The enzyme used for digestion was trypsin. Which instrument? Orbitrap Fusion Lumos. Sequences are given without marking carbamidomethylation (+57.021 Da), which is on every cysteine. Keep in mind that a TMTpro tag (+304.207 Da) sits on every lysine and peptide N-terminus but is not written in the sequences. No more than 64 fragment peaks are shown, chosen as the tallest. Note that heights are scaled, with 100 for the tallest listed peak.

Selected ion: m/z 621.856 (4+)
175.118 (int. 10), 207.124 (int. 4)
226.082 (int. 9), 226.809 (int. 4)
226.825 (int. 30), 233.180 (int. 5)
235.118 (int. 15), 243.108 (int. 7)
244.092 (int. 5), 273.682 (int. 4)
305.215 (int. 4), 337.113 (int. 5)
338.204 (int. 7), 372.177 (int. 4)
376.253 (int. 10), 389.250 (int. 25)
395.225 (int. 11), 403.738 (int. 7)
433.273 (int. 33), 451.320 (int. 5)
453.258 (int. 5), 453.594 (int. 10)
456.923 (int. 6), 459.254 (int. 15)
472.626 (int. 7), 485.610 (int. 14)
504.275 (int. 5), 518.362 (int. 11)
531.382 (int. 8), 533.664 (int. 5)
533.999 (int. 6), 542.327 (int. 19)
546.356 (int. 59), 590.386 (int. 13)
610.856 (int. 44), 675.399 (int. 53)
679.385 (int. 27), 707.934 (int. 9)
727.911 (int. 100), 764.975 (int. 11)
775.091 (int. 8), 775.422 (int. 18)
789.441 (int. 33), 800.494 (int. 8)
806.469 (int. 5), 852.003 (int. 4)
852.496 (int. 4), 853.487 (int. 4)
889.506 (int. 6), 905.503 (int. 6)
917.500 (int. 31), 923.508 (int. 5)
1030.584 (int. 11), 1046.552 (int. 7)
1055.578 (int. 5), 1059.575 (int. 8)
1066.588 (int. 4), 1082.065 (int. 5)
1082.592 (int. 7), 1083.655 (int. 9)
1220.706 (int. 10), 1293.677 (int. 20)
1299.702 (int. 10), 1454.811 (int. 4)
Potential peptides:
1. AGLENQLPHHFKDTLR - 99%
Mods: only the fixed ones; Formula: C99[13C]14H180N28[15N]4O30; Cleavages seen: 13 of 15; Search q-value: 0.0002; Observed mass: 2483.395 Da; Order not fixed by the main ion series: F11-K12, T14-L15
Interpreted peaks: {"y1": 175.118, "internal PH-CO": 207.124, "internal EN-H2O": 226.082, "internal PH": 235.118, "internal NQ": 243.108, "internal EN": 244.092, "whole tag": 305.215, "internal PHH": 372.177, "b1": 376.253, "y3": 389.250, "b2": 433.273, "y8 3+": 453.258, "y9 3+": 485.610, "y4": 504.275, "a3": 518.362, "y6 2+": 542.327, "b3": 546.356, "y7 2+": 610.856, "b4": 675.399, "y8 2+": 679.385, "y9 2+": 727.911, "b5": 789.441, "a6": 889.506, "y12 2+": 905.503, "b6": 917.500, "b7": 1030.584, "y6": 1083.655, "y7": 1220.706, "y9": 1454.811}